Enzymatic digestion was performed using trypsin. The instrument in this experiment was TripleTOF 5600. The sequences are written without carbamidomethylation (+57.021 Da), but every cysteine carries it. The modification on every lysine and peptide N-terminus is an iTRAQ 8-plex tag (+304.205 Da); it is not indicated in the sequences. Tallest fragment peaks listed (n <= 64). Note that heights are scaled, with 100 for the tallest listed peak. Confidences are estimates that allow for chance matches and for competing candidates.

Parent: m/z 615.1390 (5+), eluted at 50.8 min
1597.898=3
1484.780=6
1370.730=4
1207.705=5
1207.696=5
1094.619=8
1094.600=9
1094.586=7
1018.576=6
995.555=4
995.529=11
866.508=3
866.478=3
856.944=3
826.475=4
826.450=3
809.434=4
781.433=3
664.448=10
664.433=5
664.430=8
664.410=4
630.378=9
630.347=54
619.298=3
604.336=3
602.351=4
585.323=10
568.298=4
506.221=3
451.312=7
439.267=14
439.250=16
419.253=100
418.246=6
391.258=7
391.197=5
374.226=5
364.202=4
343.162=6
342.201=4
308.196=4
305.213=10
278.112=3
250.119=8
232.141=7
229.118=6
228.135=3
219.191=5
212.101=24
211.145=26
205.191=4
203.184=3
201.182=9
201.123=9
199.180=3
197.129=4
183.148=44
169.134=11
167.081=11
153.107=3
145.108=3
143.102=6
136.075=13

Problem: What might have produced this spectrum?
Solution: NPNPVPIPLIDINYLVESDGRK (99%)

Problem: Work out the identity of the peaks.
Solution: [(451.312, "y1"), (664.433, "y3"), (866.508, "y5"), (995.555, "y6"), (1094.619, "y7"), (1207.696, "y8"), (604.336, "y8^2"), (1370.730, "y9"), (1484.780, "y10"), (1597.898, "y11"), (856.944, "y12^2"), (1018.576, "y15^2"), (419.253, "b1"), (630.347, "b3"), (826.475, "b5"), (809.434, "b5-17"), (391.258, "a1"), (602.351, "a3"), (169.134, "internal-PV-28"), (183.148, "internal-PI-28"), (197.129, "internal-PV"), (201.123, "internal-ID-28"), (211.145, "internal-PI"), (212.101, "internal-PN"), (228.135, "internal-IN"), (229.118, "internal-ID"), (250.119, "internal-NY-28"), (278.112, "internal-NY"), (308.196, "internal-PIP"), (342.201, "internal-LID"), (343.162, "internal-DIN"), (391.197, "internal-INY"), (439.250, "internal-PLID"), (506.221, "internal-DINY"), (136.075, "immonium Y"), (305.213, "tag ion")]